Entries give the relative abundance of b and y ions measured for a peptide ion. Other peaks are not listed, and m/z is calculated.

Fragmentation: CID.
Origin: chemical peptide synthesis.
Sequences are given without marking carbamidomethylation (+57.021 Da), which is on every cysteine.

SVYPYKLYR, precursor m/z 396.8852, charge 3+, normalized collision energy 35
187.108 7 b2
420.242 9 y6²⁺
501.774 100 y7²⁺

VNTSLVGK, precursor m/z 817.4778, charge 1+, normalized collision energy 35
303.203 67 y3
315.166 22 b3
402.198 7 b4
416.287 54 y4
503.319 35 y5
515.282 100 b5
604.366 70 y6
614.351 64 b6
671.372 28 b7
718.409 16 y7

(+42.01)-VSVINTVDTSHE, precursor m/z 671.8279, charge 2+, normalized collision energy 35
229.118 4 b2
285.119 18 y2
328.187 36 b3
344.151 4 y6²⁺
372.151 11 y3
394.675 2 y7²⁺
441.271 53 b4
451.696 4 y8²⁺
473.199 31 y4
508.238 14 y9²⁺
555.314 20 b5
557.772 20 y10²⁺
588.226 55 y5
598.301 64 b11²⁺
601.288 52 y11²⁺
656.361 71 b6
687.294 39 y6
755.430 47 b7
788.342 38 y7
870.457 53 b8
902.385 100 y8
971.504 14 b9
1015.469 54 y9
1058.536 22 b10
1114.537 5 y10
1195.595 18 b11
1201.570 4 y11

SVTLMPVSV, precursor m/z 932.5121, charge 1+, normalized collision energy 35
401.239 100 y4
532.280 36 y5
629.333 4 b6
645.364 4 y6
728.401 18 b7
746.412 8 y7
815.433 23 b8

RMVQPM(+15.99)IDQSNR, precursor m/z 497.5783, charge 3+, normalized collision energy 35
175.119 1 y1
258.142 5 b4²⁺
288.149 1 b2
289.162 3 y2
306.668 11 b5²⁺
310.143 4 y5²⁺
366.685 7 y6²⁺
376.194 12 y3
380.186 34 b6²⁺
387.217 8 b3
436.728 29 b7²⁺
488.729 100 y8²⁺
504.252 12 y4
515.276 70 b4
552.759 2 y9²⁺
558.270 6 b9²⁺
601.786 9 b10²⁺
602.293 7 y10²⁺
619.279 40 y5
658.808 2 b11²⁺
732.363 26 y6
759.364 17 b6
872.448 4 b7
879.399 1 y7
976.452 4 y8

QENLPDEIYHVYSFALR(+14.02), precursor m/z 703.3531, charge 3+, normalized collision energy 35
485.235 2 b4
503.777 6 y8²⁺
520.324 1 y4
585.309 3 y9²⁺
607.356 5 y5
641.851 2 y10²⁺
669.820 1 b11²⁺
697.315 24 b6
706.372 2 y11²⁺
770.420 11 y6
812.412 100 y13²⁺
869.488 10 y7
925.975 15 y15²⁺
990.497 1 y16²⁺
1006.547 2 y8

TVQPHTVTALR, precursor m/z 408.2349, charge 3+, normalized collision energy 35
201.123 22 b2
329.182 5 b3
382.208 1 b7²⁺
399.235 17 y7²⁺
447.761 31 y8²⁺
460.288 4 y4
511.791 100 y9²⁺
559.356 1 y5
561.325 4 y10²⁺
660.404 1 y6